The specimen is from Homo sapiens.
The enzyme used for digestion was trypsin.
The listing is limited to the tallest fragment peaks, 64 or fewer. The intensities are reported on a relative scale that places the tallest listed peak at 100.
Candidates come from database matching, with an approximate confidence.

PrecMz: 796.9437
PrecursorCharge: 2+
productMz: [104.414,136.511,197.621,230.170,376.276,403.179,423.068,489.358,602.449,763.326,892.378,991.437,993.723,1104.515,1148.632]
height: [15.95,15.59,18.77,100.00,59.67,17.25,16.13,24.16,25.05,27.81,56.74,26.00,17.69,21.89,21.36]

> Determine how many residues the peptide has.
Its length is 10 residues.

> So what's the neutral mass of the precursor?
Using (m/z − 1.00728) × 2, the mass is 1591.873 Da.

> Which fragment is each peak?
376.276: y1
489.358: y2
602.449: y3
763.326: b5
892.378: b6
991.437: b7
1104.515: b8
230.170: tag ion

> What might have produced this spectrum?
1. [TMT6plex]-SDESDEVILK[TMT6plex], 0.99